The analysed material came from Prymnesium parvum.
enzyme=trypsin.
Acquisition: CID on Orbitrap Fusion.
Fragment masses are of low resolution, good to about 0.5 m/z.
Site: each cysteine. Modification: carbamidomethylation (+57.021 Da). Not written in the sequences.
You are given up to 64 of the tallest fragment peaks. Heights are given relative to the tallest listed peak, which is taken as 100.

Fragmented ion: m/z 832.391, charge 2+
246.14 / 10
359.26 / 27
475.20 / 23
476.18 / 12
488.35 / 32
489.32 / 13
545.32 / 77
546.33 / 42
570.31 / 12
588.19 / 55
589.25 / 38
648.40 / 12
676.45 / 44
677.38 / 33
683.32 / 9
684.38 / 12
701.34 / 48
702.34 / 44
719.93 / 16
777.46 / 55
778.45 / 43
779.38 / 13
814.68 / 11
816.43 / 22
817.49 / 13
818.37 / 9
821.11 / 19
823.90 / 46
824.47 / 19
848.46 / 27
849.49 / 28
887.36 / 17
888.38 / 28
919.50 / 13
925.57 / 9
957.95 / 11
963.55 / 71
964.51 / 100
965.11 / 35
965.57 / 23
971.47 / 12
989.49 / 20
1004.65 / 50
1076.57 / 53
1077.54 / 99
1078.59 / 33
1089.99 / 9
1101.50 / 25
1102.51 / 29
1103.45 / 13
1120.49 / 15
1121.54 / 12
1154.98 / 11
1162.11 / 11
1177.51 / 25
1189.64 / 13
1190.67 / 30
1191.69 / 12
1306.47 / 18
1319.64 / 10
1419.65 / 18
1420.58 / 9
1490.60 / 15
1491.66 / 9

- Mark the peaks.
  246.14 is y2, 359.26 is y3, 488.35 is y4, 545.32 is y5, 676.45 is y6, 777.46 is y7, 848.46 is y8, 963.55 is y9, 1076.57 is y10, 1189.64 is y11, 475.20 is b4, 588.19 is b5, 701.34 is b6, 816.43 is b7, 887.36 is b8, 570.31 is b5-H2O, 683.32 is b6-H2O, 684.38 is b6-NH3, 1101.50 is b10-H2O, 489.32 is y4 M+1, 817.49 is b7 M+1

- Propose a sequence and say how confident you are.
  TDEEIIDATMGELAR (confidence 0.99)

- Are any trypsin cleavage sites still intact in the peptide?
  Zero.